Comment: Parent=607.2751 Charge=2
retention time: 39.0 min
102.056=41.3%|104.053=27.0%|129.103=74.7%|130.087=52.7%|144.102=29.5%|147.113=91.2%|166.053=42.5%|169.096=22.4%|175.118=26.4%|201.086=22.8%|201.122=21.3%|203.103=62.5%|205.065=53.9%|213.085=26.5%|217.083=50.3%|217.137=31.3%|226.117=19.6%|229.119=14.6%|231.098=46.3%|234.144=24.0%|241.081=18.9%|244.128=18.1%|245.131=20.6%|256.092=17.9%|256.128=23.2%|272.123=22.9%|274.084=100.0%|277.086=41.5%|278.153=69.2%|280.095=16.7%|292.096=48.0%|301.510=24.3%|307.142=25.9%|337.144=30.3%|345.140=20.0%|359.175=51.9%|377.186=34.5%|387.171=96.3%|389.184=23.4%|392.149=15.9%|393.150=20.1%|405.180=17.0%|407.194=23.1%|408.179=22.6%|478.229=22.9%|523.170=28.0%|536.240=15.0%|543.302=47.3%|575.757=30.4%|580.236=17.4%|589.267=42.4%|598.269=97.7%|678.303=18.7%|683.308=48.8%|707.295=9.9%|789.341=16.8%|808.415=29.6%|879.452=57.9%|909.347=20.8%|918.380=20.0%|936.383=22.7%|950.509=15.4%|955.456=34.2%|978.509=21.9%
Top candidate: EESK[Carbamidomethyl]FEEMK
Posterior probability: 75%
Next best: something else (25%)
Ion assignments:
102.056  a1
104.053  Imm-M
129.103  y1-H2O
130.087  y1-NH3
147.113  y1
231.098  a2
241.081  b2-H2O
278.153  y2
389.184  y3-H2O
407.194  y3
478.229  y7 2+
536.240  y4
598.269  p-H2O 2+
678.303  b5
683.308  y5
789.341  b6-H2O
918.380  b7-H2O
936.383  b7
955.456  y7

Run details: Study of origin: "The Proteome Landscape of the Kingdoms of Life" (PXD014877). Recorded for this sample: organism: Gallus gallus; fraction: high-pH fraction 7. Enzyme: trypsin. The instrument was Q Exactive, and the fragmentation method was HCD.